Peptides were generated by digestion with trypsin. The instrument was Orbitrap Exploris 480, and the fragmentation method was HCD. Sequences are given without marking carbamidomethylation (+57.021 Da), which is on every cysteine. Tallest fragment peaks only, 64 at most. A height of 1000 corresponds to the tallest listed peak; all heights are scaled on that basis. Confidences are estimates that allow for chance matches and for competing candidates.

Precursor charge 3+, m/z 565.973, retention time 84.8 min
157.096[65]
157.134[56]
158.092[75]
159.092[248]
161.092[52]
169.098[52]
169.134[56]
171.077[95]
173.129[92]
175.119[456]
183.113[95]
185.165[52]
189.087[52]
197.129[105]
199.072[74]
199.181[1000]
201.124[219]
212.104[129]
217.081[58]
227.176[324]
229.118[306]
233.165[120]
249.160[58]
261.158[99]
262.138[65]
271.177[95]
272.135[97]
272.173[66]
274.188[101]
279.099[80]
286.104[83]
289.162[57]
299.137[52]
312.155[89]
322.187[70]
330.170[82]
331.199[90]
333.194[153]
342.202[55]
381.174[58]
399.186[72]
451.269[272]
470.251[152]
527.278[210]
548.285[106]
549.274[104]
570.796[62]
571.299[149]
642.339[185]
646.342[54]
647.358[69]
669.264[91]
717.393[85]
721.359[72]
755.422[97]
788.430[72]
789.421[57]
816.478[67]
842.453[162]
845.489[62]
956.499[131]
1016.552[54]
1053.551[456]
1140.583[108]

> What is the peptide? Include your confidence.
IILDTSPNSLATHWK - 99%

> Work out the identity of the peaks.
333.194 (y(2)), 470.251 (y(3)), 571.299 (y(4)), 642.339 (y(5)), 755.422 (y(6)), 842.453 (y(7)), 956.499 (y(8)), 1053.551 (y(9)), 527.278 (y(9)(2+)), 1140.583 (y(10)), 570.796 (y(10)(2+)), 227.176 (b(2)), 199.181 (a(2)), 161.092 (TS-CO internal), 171.077 (TS-H2O internal), 173.129 (SL-CO internal), 183.113 (SL-H2O internal), 189.087 (TS internal), 199.072 (DT-H2O internal), 201.124 (SL internal), 212.104 (PN internal), 217.081 (DT internal), 229.118 (LD internal), 299.137 (SPN internal), 312.155 (LDT-H2O internal), 330.170 (LDT internal), 342.202 (ILD internal), 159.092 (imm W)

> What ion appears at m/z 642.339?
Assignment for m/z 642.339: y(5), i.e. the last 5 residues (ATHWK), charge 1+.